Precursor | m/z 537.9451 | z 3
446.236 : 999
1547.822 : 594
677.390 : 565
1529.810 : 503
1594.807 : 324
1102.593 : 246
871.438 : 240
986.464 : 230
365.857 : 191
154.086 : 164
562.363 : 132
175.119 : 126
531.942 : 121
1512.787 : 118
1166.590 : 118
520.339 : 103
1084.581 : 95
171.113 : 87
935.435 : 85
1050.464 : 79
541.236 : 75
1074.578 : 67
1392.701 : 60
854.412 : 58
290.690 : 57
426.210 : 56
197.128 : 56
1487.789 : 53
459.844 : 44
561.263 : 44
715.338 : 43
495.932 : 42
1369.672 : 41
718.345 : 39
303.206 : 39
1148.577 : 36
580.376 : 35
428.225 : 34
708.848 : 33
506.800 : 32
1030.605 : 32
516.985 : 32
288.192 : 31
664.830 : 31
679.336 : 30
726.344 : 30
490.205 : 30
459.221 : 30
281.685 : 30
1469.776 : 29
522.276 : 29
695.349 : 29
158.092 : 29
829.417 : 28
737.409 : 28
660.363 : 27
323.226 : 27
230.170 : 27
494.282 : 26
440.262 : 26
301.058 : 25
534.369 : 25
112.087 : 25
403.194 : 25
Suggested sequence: (tmtpro)-TRN(deam)AM(ox)RDPSSR
P(correct): 0.99
Modifications: a TMTpro tag on the N-terminus, deamidation on N3 and oxidation on M5
Calculated mass: 1610.8119 Da
Precursor error: +0.9 ppm
Explained intensity: 48%
Cleavages seen: 5 of 10
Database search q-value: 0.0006
Source protein: Meprin A subunit alpha (Mep1a, P28825)
Position in protein: 63-73
Protein's organism: Mus musculus
Neutral mass: 1610.813 Da
Order taken from the database: T1-R2, A4-R6, P8-S10
Marked peaks:
175.119 y1
446.236 y4
561.263 y5
935.435 y8
1050.464 y9
562.363 b2
281.685 b2^2
677.390 b3
1166.590 b7
158.092 y1-17
428.225 y4-18
871.438 y8-64
459.221 y8-18^2
986.464 y9-64
660.363 b3-17
1102.593 b7-64
1148.577 b7-18
534.369 a2
531.942 parent-18^3
490.205 int RN(deam)AM(ox)
112.087 immonium R-17

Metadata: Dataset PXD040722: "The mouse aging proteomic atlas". Material from Mus musculus was analysed. Recorded for this sample: strain: C57BL/6J; genotype: wild type; mixed in run: ages 6, 15, 24 and 30 months. The protease used was trypsin. Mass spectrometer: Orbitrap Fusion Lumos.